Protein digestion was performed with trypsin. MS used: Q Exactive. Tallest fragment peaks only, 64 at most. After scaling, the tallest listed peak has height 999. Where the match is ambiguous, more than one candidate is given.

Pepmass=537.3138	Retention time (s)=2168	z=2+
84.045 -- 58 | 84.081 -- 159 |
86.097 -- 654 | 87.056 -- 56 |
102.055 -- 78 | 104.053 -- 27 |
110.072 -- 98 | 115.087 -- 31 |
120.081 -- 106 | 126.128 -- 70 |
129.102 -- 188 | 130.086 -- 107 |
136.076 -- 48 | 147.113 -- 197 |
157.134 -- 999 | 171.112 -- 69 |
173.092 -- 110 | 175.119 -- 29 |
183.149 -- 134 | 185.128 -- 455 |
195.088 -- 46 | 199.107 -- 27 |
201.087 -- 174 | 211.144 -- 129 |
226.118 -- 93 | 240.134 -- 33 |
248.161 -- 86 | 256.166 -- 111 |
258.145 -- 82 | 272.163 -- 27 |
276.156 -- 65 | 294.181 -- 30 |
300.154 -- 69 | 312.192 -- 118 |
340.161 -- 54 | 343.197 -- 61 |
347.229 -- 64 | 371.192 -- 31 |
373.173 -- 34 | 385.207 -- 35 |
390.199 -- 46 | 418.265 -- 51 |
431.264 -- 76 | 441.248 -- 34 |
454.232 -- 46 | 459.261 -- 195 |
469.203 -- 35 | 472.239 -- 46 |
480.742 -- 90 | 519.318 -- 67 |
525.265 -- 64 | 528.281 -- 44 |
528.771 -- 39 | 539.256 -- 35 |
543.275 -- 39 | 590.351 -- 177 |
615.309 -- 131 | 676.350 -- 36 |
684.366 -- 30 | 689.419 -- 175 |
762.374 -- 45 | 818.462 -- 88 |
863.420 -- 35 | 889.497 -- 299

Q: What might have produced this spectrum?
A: AIAEVATAVTK [99%]

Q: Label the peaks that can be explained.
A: 84.045 E-H2O immonium | 84.081 K-NH3 immonium | 86.097 L/I immonium | 102.055 E immonium | 129.102 y1-H2O | 130.086 y1-NH3 | 147.113 y1 | 157.134 a2 | 171.112 VA internal | 173.092 AT internal | 185.128 b2 | 201.087 AE internal | 248.161 y2 | 256.166 b3 | 272.163 VAT internal | 300.154 AEV internal | 343.197 VATA internal | 347.229 y3 | 371.192 AEVA internal | 385.207 b4 | 418.265 y4 | 519.318 y5 | 590.351 y6 | 689.419 y7 | 818.462 y8 | 889.497 y9

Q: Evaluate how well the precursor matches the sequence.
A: By calculation the m/z is 537.3137, which means an error of +0.2 ppm.

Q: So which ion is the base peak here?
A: The ion a2 accounts for m/z 157.134: the first 2 residues (AI), charge 1+, minus CO.

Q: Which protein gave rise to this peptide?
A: histidine kinase (MXAN_0712, Q1DEE3), residues 958 to 968.